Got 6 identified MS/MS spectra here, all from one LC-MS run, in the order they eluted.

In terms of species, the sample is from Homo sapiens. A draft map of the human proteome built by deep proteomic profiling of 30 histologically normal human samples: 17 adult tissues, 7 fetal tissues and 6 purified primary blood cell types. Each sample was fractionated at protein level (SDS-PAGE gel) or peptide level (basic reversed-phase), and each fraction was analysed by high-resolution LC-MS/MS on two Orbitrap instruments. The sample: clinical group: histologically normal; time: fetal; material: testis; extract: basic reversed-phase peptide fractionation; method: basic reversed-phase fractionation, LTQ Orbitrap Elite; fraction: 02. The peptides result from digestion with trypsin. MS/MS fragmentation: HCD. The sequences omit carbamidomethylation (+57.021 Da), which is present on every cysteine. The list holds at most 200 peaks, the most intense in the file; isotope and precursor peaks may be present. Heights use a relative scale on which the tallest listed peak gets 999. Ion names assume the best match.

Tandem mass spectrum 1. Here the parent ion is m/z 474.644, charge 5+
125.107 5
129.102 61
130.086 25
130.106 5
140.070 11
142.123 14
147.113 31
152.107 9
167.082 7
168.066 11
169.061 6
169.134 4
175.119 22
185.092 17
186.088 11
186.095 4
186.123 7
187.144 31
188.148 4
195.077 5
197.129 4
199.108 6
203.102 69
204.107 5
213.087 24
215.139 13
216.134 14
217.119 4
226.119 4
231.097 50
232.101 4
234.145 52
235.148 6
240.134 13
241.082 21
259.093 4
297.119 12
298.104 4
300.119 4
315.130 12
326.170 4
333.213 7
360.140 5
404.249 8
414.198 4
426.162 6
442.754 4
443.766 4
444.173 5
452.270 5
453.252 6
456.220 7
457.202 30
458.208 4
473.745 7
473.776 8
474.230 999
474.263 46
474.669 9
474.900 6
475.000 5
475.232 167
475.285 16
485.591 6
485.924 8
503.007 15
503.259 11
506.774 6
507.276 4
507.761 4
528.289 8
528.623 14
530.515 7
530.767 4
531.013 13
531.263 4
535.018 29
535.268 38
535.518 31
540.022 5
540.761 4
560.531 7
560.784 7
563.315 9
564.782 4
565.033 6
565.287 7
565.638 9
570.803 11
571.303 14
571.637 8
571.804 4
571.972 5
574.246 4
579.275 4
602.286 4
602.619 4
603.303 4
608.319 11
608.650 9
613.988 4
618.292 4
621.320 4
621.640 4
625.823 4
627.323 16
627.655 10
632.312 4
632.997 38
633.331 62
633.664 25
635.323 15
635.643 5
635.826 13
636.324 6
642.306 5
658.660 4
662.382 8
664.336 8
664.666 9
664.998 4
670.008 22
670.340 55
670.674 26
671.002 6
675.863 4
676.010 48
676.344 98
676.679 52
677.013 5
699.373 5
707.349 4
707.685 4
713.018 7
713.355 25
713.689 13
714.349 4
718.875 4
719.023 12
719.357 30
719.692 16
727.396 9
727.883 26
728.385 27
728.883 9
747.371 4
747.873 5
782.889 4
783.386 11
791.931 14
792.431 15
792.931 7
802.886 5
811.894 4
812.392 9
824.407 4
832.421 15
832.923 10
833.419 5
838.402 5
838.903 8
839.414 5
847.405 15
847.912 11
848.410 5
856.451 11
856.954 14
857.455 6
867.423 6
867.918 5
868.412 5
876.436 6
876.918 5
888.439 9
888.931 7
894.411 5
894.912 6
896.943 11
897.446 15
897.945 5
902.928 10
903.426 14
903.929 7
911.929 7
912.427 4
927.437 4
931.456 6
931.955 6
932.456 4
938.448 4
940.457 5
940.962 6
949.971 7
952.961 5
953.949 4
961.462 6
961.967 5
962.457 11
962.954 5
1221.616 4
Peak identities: 129.10 y1-H2O+, 130.09 y1-NH3+, 130.11 y1-H2O+ M+1, 147.11 y1+, 187.14 a2+, 188.15 a2+ M+1, 197.13 b2-H2O+, 215.14 b2+, 216.13 y2-H2O+, 217.12 y2-NH3+, 234.15 y2+, 235.15 y2+ M+1, 297.12 EGQ-H2O internal, 315.13 EGQ internal, 326.17 b3-H2O+, 333.21 y3+, 360.14 TEE internal, 404.25 y4+, 444.17 EEGQ internal, 485.59 y13+++, 485.92 y13+++ M+1, 506.77 y9++, 507.28 y9++ M+1, 528.29 y14+++, 528.62 y14+++ M+1, 570.80 y10++, 571.30 y15+++, 571.64 y15+++ M+1, 571.97 y15+++ M+2, 613.99 y16+++, 633.00 y17+++, 633.33 y17+++ M+1, 633.66 y17+++ M+2, 635.32 y11++, 635.83 y11++ M+1, 636.32 y11++ M+2, 676.01 y18+++, 676.34 y18+++ M+1, 676.68 y18+++ M+2, 677.01 y18+++ M+3, 699.37 y12++, 718.88 y13-H2O++, 719.02 y19+++, 719.36 y19+++ M+1, 719.69 y19+++ M+2, 727.40 y7+, 727.88 y13++, 728.39 y13++ M+1, 728.88 y13++ M+2, 791.93 y14++, 792.43 y14++ M+1, 792.93 y14++ M+2, 856.45 y15++, 856.95 y15++ M+1, 857.46 y15++ M+2
Sequence: LTEEGQEKGKEQERPPEAVSK (confident)
Mods: none; Calculated monoisotopic mass: 2368.1870 Da; Species: Homo sapiens; Order not fixed by the main ion series: L1-T2, E13-R14, P15-E17

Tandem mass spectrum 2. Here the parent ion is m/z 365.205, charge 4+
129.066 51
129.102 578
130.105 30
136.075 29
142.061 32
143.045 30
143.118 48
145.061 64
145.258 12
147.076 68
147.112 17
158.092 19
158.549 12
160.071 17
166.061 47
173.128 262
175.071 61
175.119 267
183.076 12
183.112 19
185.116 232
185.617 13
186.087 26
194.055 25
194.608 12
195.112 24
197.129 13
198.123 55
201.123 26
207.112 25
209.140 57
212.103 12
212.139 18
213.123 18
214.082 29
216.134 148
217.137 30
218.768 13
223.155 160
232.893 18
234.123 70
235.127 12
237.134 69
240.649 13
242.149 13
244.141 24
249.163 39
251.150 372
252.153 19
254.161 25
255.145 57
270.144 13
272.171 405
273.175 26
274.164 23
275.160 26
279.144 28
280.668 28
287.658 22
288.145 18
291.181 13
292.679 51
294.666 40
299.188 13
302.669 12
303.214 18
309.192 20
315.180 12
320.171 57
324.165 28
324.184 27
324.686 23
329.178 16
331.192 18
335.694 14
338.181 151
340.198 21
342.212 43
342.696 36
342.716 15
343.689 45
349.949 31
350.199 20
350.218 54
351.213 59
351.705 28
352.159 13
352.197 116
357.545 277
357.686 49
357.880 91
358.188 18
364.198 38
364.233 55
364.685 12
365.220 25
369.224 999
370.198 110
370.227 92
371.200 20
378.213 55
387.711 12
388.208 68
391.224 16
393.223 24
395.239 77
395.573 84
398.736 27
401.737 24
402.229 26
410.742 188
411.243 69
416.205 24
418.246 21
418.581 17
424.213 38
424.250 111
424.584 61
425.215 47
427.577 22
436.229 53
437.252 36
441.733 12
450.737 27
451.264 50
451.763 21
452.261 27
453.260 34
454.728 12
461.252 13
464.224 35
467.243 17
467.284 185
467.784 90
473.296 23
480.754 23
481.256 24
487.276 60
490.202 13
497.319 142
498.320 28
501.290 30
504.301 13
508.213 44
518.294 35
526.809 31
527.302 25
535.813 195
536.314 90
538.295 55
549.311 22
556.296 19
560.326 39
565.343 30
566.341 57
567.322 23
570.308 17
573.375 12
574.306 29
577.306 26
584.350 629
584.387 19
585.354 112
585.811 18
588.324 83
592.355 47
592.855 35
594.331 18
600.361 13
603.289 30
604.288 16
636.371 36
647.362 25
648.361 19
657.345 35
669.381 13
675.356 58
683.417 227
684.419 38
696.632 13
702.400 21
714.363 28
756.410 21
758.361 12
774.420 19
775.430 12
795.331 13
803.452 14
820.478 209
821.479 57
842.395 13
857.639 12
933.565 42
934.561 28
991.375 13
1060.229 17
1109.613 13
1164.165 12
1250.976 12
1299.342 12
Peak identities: 147.08 SS-CO internal, 158.09 y1-NH3+, 160.07 a2+, 173.13 SL-CO internal, 175.07 SS internal, 175.12 y1+, 183.11 SL-H2O internal, 185.12 y3++, 185.62 y3++ M+1, 195.11 PP internal, 198.12 SK-H2O internal, 201.12 SL internal, 209.14 HV-CO internal, 216.13 SK internal, 217.14 SK internal M+1, 223.16 LH-CO internal, 237.13 HV internal, 240.65 y4-NH3++, 249.16 y4++, 251.15 LH internal, 252.15 LH internal M+1, 254.16 y2-H2O+, 255.15 y2-NH3+, 272.17 y2+, 273.18 y2+ M+1, 274.16 y7+++, 292.68 y5++, 320.17 SLH-H2O internal, 324.17 HVS internal, 338.18 SLH internal, 340.20 y12++++, 342.21 y6++, 342.72 y6++ M+1, 350.22 LHV internal, 351.21 y3-H2O+, 352.20 y3-NH3+, 357.55 y9+++, 357.88 y9+++ M+1, 364.23 LHL internal, 369.22 y3+, 370.23 y3+ M+1, 388.21 HLH internal, 395.24 y10+++, 395.57 y10+++ M+1, 401.74 y7-H2O++, 402.23 y7-NH3++, 410.74 y7++, 411.24 y7++ M+1, 424.25 y11+++, 424.58 y11+++ M+1, 425.22 SSLH internal, 437.25 LHVS internal, 451.26 SLHL internal, 452.26 HVSK internal, 453.26 y12+++, 467.28 y8++, 467.78 y8++ M+1, 487.28 HLHV internal, 497.32 y4+, 498.32 y4+ M+1, 501.29 LHLH internal, 526.81 y9-H2O++, 527.30 y9-NH3++, 535.81 y9++, 536.31 y9++ M+1, 566.34 y5-H2O+, 567.32 y5-NH3+, 584.35 y5+, 585.35 y5+ M+1, 592.36 y10++, 592.86 y10++ M+1, 683.42 y6+, 684.42 y6+ M+1, 803.45 y7-NH3+, 820.48 y7+, 821.48 y7+ M+1, 933.57 y8+, 934.56 y8+ M+1
Sequence: (carb)-GSSLHLHVSKPPR (confident)
Mods: carbamylation on the N-terminus; Calculated monoisotopic mass: 1456.7899 Da; Species: Homo sapiens; Order not fixed by the main ion series: none

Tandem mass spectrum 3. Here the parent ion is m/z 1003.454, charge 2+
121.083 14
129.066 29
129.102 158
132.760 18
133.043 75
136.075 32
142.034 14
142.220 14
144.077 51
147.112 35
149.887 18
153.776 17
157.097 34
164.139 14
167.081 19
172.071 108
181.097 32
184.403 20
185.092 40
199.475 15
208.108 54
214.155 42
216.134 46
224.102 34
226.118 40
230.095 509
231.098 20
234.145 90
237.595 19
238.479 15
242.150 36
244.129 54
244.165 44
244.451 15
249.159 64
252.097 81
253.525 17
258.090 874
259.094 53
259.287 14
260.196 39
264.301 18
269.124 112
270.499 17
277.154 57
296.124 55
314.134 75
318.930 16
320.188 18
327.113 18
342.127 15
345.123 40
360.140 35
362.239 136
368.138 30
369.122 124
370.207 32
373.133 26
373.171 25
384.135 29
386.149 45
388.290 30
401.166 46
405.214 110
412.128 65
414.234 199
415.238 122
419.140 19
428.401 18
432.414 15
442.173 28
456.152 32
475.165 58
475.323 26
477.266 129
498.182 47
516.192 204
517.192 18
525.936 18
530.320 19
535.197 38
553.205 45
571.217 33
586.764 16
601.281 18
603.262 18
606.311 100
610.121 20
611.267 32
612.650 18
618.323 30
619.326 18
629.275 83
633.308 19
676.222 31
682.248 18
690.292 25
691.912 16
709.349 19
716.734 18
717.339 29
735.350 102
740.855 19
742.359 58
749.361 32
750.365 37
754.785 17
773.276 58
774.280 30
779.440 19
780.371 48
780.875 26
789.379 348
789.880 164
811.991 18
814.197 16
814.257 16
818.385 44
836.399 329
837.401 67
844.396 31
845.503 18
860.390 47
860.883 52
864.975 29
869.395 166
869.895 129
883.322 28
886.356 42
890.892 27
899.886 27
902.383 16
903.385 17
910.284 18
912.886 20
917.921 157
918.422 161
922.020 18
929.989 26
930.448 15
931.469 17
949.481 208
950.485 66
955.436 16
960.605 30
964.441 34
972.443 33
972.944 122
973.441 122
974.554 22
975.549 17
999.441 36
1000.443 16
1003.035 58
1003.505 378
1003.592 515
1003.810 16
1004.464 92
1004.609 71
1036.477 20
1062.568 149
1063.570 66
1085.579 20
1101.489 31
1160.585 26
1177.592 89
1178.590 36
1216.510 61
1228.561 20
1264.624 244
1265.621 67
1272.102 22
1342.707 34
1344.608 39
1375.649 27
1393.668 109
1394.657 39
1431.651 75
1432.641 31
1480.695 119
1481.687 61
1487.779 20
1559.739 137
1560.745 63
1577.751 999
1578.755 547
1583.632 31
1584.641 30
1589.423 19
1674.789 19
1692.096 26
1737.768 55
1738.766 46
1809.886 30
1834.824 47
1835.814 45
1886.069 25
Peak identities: 129.10 y1-H2O+, 133.04 Imm-C(cam), 144.08 a1+, 147.11 y1+, 157.10 PS-CO internal, 167.08 PS-H2O internal, 172.07 b1+, 185.09 PS internal, 216.13 y2-H2O+, 230.10 PC-CO internal, 231.10 TE internal, 234.15 y2+, 244.13 DK internal, 252.10 b2-NH3+, 258.09 PC internal, 259.09 EE internal, 269.12 b2+, 296.12 PSE-H2O internal, 314.13 PSE internal, 327.11 CPS-H2O internal, 342.13 TEE-H2O internal, 345.12 CPS internal, 360.14 TEE internal, 362.24 y3+, 373.17 EDK internal, 401.17 PSES internal, 412.13 b3-NH3+, 419.14 SESD internal, 442.17 PCPS internal, 475.17 TEED internal, 477.27 y4+, 516.19 PSESD internal, 517.19 PSESD internal M+1, 571.22 PCPSE internal, 606.31 y5+, 629.28 PSESDI internal, 717.34 y6-H2O+, 735.35 y6+, 740.86 y13++, 780.37 y14-H2O++, 780.88 y14-H2O++ M+1, 789.38 y14++, 789.88 y14++ M+1, 818.39 y7-H2O+, 836.40 y7+, 837.40 y7+ M+1, 860.39 y15-H2O++, 869.40 y15++, 869.90 y15++ M+1, 917.92 y16++, 918.42 y16++ M+1, 931.47 y8-H2O+, 949.48 y8+, 950.49 y8+ M+1, 1062.57 y9+, 1063.57 y9+ M+1, 1177.59 y10+, 1178.59 y10+ M+1, 1264.62 y11+, 1265.62 y11+ M+1, 1375.65 y12-H2O+, 1393.67 y12+, 1480.70 y13+, 1481.69 y13+ M+1, 1559.74 y14-H2O+, 1560.75 y14-H2O+ M+1, 1577.75 y14+, 1578.76 y14+ M+1, 1737.77 y15+, 1738.77 y15+ M+1, 1834.82 y16+, 1835.81 y16+ M+1
Sequence: (carb)-QPCPSESDIITEEDKSK (confident)
Mods: carbamylation on the N-terminus; Calculated monoisotopic mass: 2004.8946 Da; Species: Homo sapiens; Order not fixed by the main ion series: none

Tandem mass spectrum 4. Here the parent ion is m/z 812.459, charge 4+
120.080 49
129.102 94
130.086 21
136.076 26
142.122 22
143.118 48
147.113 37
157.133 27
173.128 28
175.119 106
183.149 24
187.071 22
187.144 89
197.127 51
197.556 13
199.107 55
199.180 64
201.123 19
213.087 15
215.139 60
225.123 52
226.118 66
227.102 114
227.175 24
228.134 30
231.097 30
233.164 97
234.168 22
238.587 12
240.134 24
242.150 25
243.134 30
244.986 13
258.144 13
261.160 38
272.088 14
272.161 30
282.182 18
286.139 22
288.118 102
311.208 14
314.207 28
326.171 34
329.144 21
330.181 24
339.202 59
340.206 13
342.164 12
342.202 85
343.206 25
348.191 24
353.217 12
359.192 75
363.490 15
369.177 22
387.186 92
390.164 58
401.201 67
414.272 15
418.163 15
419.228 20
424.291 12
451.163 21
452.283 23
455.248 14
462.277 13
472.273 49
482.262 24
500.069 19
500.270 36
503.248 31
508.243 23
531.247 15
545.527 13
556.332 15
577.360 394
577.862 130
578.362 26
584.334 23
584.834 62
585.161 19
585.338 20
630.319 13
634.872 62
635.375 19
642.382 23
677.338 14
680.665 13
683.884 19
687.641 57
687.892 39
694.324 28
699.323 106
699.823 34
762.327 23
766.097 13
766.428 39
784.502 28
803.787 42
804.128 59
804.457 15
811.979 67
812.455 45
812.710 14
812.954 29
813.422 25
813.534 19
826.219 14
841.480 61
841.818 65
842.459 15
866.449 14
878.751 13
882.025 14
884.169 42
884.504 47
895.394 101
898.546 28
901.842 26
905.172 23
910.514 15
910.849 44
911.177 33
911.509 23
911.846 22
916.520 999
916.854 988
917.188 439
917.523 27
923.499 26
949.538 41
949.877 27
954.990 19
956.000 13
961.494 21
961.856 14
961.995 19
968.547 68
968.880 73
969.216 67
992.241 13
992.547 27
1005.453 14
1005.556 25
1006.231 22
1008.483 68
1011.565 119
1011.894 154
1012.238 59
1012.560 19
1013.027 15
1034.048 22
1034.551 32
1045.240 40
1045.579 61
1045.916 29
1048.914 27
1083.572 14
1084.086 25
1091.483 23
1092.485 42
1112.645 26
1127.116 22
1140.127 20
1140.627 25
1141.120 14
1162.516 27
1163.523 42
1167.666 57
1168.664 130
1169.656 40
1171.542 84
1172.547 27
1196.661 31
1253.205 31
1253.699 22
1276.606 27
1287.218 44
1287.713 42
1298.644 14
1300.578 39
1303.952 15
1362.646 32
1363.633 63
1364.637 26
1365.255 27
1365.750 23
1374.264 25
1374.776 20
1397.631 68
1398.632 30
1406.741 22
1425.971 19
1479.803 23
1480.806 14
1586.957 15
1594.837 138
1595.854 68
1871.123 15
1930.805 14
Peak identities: 175.12 y1+, 187.07 EG internal, 187.14 a2+, 197.13 b2-H2O+, 199.18 LL-CO internal, 213.09 TE-H2O internal, 215.14 b2+, 226.12 PQ internal, 227.18 LL internal, 231.10 TE internal, 242.15 QL internal, 286.14 EGV internal, 288.12 TEG internal, 314.21 VLT internal, 326.17 b3-H2O+, 339.20 PQL internal, 340.21 PQL internal M+1, 387.19 TEGV internal, 401.20 b4+, 452.28 PQLL internal, 472.27 a5+, 482.26 b5-H2O+, 500.27 b5+, 577.36 y10++, 577.86 y10++ M+1, 578.36 y10++ M+2, 634.87 y11++, 635.38 y11++ M+1, 766.10 y21+++, 784.50 y7+, 803.79 y22+++, 804.13 y22+++ M+1, 804.46 y22+++ M+2, 812.46 precursor++++, 812.71 precursor++++ M+1, 812.95 precursor++++ M+2, 841.48 y23+++, 841.82 y23+++ M+1, 842.46 y15++, 884.17 y24+++, 884.50 y24+++ M+1, 898.55 y8+, 916.52 y25+++, 916.85 y25+++ M+1, 917.19 y25+++ M+2, 917.52 y25+++ M+3, 949.54 y26+++, 949.88 y26+++ M+1, 968.55 y27+++, 968.88 y27+++ M+1, 969.22 y27+++ M+2, 1011.57 y28+++, 1011.89 y28+++ M+1, 1034.05 y19-NH3++, 1034.55 y19-NH3++ M+1, 1045.24 y29+++, 1045.58 y29+++ M+1, 1045.92 y29+++ M+2, 1083.57 y20-NH3++, 1140.13 y21-NH3++, 1140.63 y21-NH3++ M+1, 1141.12 y21-NH3++ M+2, 1196.66 y22-NH3++, 1253.21 y23-NH3++, 1253.70 y23-NH3++ M+1, 1374.26 y25++, 1374.78 y25++ M+1
Sequence: ITEGVPQLLIVLTADRSGDDVRNPSVVVKR (probable)
Mods: none; Calculated monoisotopic mass: 3245.8096 Da; Species: Homo sapiens; Order not fixed by the main ion series: I10-D15, R16-D19, V21-R22, P24-K29

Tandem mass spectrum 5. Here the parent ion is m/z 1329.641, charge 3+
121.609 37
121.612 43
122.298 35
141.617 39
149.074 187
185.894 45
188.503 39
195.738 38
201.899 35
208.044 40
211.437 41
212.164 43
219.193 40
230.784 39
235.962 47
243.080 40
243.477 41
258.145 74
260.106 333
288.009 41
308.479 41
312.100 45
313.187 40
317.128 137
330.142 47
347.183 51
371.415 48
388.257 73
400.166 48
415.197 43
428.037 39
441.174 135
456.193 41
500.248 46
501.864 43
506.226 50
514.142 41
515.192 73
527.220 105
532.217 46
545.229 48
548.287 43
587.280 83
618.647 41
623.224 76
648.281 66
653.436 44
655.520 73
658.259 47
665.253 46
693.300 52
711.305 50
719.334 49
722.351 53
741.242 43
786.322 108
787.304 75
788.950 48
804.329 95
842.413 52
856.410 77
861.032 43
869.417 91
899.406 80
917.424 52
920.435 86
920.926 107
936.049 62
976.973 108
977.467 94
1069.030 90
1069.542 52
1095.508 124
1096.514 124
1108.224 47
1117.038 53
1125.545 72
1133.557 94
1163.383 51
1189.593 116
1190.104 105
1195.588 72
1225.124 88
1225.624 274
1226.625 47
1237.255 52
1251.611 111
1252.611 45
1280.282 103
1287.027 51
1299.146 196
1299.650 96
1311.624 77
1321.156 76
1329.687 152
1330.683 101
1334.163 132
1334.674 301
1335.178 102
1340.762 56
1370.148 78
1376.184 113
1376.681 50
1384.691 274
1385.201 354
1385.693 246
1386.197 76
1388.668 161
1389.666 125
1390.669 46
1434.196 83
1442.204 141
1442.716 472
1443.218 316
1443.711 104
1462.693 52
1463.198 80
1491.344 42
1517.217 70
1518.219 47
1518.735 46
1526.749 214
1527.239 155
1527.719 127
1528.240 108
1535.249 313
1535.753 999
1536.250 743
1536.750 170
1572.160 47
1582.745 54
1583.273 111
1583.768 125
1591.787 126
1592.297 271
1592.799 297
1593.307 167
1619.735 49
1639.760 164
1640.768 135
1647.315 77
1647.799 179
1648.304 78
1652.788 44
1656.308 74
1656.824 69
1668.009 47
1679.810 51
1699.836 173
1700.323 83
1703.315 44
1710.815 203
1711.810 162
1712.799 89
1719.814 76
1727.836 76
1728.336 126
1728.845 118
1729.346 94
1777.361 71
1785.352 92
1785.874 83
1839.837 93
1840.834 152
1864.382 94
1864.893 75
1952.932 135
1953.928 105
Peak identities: 243.08 b2-NH3+, 258.15 y2-NH3+, 260.11 b2+, 313.19 AIQ internal, 317.13 b3+, 330.14 GTNG internal, 388.26 y3+, 400.17 b4-H2O+, 415.20 IWD internal, 515.19 b5-NH3+, 532.22 b5+, 548.29 y4+, 658.26 b7-H2O+, 722.35 y6+, 786.32 b8-H2O+, 787.30 b8-NH3+, 804.33 b8+, 869.42 y7+, 899.41 b9-H2O+, 917.42 b9+, 920.44 y16++, 976.97 y17++, 977.47 y17++ M+1, 1069.03 y19++, 1069.54 y19++ M+1, 1095.51 y9+, 1096.51 y9+ M+1, 1189.59 y21++, 1190.10 y21++ M+1, 1225.12 y22++, 1225.62 y22++ M+1, 1251.61 y10+, 1252.61 y10+ M+1, 1334.16 y24++, 1334.67 y24++ M+1, 1335.18 y24++ M+2, 1376.18 y25-NH3++, 1376.68 y25-NH3++ M+1, 1384.69 y25++, 1385.20 y25++ M+1, 1385.69 y25++ M+2, 1386.20 y25++ M+3, 1388.67 y11+, 1389.67 y11+ M+1, 1390.67 y11+ M+2, 1442.20 y26++, 1442.72 y26++ M+1, 1443.22 y26++ M+2, 1443.71 y26++ M+3, 1526.75 y27-NH3++, 1527.24 y27-NH3++ M+1, 1535.25 y27++, 1535.75 y27++ M+1, 1536.25 y27++ M+2, 1536.75 y27++ M+3, 1582.75 y13+, 1583.27 y28-NH3++, 1583.77 y28-NH3++ M+1, 1591.79 y28++, 1592.30 y28++ M+1, 1592.80 y28++ M+2, 1593.31 y28++ M+3, 1639.76 y14+, 1640.77 y14+ M+1, 1647.32 y29-NH3++, 1710.82 y15+, 1711.81 y15+ M+1, 1712.80 y15+ M+2, 1719.81 b32++, 1727.84 y31++, 1728.34 y31++ M+1, 1728.85 y31++ M+2, 1729.35 y31++ M+3, 1839.84 y16+, 1840.83 y16+ M+1, 1952.93 y17+, 1953.93 y17+ M+1
Sequence: MQGTNGSQIWDTAFAIQALLEAGGHHRPEFSSCLQK picked at isotope +1 (probable)
Mods: only the fixed ones; Calculated monoisotopic mass: 3984.8999 Da; Species: Homo sapiens; Order not fixed by the main ion series: M1-Q2, T4-N5, G6-Q8, A13-F14, I16-Q17, A18-L19, G24-H25, P28-E29, L34-K36

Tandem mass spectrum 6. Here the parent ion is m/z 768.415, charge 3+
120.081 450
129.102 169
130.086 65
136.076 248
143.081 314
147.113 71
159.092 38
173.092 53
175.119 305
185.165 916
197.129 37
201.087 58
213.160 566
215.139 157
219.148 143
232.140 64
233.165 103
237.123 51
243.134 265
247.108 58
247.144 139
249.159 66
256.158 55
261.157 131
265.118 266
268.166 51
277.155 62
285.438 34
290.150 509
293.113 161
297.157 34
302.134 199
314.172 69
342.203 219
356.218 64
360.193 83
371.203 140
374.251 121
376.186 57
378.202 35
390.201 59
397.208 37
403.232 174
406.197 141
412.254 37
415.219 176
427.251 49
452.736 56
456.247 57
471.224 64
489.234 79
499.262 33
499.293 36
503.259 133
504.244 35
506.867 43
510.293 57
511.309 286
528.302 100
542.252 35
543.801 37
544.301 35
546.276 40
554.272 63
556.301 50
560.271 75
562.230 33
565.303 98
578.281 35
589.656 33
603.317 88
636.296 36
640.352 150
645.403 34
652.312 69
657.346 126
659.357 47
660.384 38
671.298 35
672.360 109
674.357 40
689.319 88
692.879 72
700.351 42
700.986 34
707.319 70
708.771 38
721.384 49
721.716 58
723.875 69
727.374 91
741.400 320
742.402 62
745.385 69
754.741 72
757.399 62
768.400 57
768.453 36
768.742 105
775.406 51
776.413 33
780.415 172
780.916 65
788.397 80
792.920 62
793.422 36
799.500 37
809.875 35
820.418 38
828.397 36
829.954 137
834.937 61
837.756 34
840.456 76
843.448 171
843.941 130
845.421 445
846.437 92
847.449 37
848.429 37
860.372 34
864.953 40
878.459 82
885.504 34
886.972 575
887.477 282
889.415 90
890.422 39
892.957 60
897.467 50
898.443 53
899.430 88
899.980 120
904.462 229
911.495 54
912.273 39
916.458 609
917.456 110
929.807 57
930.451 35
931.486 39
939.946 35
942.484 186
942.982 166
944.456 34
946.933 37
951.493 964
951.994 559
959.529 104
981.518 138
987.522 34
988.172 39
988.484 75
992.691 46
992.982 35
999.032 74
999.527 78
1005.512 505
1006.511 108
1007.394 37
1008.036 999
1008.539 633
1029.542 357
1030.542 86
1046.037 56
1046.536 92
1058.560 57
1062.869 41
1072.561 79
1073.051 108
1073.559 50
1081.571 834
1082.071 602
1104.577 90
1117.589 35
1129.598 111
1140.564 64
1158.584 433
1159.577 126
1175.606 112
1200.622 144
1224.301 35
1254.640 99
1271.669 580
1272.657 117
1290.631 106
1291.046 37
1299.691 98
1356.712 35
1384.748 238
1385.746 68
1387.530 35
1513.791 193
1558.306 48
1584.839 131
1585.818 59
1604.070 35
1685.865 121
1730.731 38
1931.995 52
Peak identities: 120.08 Imm-F, 136.08 Imm-Y, 175.12 y1+, 185.17 VI-CO internal, 213.16 VI internal, 215.14 LE-CO internal, 237.12 TY-CO internal, 243.13 LE internal, 247.11 TY-H2O internal, 256.16 y4++, 261.16 a2+, 265.12 TY internal, 371.20 y6++, 374.25 y3+, 390.20 FLE internal, 452.74 y7++, 456.25 LENV internal, 503.26 y8++, 504.24 FLEN internal, 511.31 y4+, 640.35 y5+, 672.36 y17+++, 721.38 y18+++, 721.72 y18+++ M+1, 723.88 y12++, 741.40 y6+, 742.40 y6+ M+1, 780.42 y13++, 780.92 y13++ M+1, 829.95 y14++, 840.46 b7-NH3+, 878.46 y15-NH3++, 886.97 y15++, 887.48 y15++ M+1, 904.46 y7+, 942.48 y16-H2O++, 942.98 y16-H2O++ M+1, 951.49 y16++, 951.99 y16++ M+1, 988.48 y8-NH3+, 999.03 y17-H2O++, 999.53 y17-H2O++ M+1, 1005.51 y8+, 1006.51 y8+ M+1, 1008.04 y17++, 1008.54 y17++ M+1, 1072.56 y18-H2O++, 1081.57 y18++, 1082.07 y18++ M+1, 1104.58 y9+, 1158.58 y10-NH3+, 1175.61 y10+, 1290.63 y11+
Sequence: (ac)-VFLENVIRDAVTYTEHAKR (probable)
Mods: acetylation on the N-terminus; Calculated monoisotopic mass: 2302.2070 Da; Species: Homo sapiens; Order not fixed by the main ion series: A17-K18